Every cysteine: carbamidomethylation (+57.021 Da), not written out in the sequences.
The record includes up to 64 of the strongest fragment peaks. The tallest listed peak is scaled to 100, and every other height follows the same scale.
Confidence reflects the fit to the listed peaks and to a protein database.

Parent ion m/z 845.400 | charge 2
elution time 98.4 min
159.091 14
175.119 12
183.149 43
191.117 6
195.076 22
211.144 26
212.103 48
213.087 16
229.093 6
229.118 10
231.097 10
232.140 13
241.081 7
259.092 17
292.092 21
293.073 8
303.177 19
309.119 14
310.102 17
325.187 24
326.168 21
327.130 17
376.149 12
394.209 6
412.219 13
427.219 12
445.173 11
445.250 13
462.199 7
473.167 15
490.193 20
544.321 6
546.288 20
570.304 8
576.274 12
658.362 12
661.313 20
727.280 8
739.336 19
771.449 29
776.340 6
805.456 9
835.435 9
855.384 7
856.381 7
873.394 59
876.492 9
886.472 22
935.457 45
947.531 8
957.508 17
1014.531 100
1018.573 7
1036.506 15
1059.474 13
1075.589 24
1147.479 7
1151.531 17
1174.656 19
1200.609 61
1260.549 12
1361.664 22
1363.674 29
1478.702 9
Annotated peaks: y1 +R = 175.119, y2 +G = 232.140, y4 +NV = 445.250, y5 +V = 544.321, y6 +N = 658.362, y7 +L = 771.449, y8 +D = 886.472, y9 +A = 957.508, y10 +G = 1014.531, y11 +W = 1200.609, y12 +Y = 1363.674, y13 +D = 1478.702, b2 +NP = 212.103, b3 +D = 327.130, b4 +Y = 490.193, b2-NH3 = 195.076, b3-H2O = 309.119, b3-NH3 = 310.102, b4-NH3 = 473.167, a4 = 462.199, internal PD = 213.087, internal DL = 229.118, internal PDY = 376.149, imm. W = 159.091
Top candidate: NPDYWGADLNVNVGR, 99%
Mods: none
Theoretical neutral mass: 1688.7907 Da
Intensity explained: 46%
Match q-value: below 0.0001
Source protein: Oligopeptide/dipeptide uptake family ABC transporter, periplasmic substrate-binding protein (yejA, Q5LMM6)
Location: 269-283
Species: Ruegeria pomeroyi
Order taken from the database: N1-P2, N12-V13

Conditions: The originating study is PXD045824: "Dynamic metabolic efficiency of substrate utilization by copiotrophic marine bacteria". Species listed for the study: Alteromonas macleodii and Ruegeria pomeroyi DSS-3. Sample details: strain: DSS-3; material: cells; medium: acetate. Proteins were subjected to digestion with trypsin. The measurements were made on Orbitrap Fusion.